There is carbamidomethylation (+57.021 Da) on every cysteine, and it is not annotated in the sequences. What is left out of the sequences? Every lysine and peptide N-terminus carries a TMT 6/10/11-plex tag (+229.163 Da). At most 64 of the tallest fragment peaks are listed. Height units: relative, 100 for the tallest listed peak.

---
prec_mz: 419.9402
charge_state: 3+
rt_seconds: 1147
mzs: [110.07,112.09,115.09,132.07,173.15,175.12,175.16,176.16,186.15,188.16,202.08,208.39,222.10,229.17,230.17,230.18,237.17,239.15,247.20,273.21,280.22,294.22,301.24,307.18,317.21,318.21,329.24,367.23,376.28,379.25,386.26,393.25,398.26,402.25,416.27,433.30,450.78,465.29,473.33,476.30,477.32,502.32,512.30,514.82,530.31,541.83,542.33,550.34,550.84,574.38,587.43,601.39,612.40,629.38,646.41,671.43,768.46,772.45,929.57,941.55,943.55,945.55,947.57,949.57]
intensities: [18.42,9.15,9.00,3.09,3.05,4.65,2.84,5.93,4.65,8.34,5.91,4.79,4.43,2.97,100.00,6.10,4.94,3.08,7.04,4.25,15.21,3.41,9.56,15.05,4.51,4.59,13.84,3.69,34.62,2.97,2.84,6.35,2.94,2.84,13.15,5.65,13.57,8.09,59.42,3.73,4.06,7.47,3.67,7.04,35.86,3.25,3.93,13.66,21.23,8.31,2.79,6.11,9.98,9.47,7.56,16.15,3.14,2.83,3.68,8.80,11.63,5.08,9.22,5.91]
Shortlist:
- VSNVRPK (prob. 0.99)
PTMs: only the fixed ones
Error: +1.4 ppm
Matched intensity: 53%
Bonds covered: 6 of 6
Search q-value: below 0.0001
Measured neutral mass: 1256.799 Da
Residues whose order the peaks leave open: none
Annotation: 112.09 R-NH3 immonium; 230.17 tag ion; 237.17 y2++; 301.24 a1; 329.24 b1; 376.28 y1; 393.25 b5++; 398.26 b2-H2O; 416.27 b2; 465.29 y6++; 473.33 y2; 502.32 a3; 512.30 b3-H2O; 530.31 b3; 601.39 a4; 612.40 y3-NH3; 629.38 b4; 768.46 b5-NH3; 929.57 y6

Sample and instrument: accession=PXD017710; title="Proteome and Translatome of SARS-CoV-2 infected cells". The sample derives from Homo sapiens. Enzyme used for proteolysis: trypsin. Instrument: Q Exactive HF, HCD.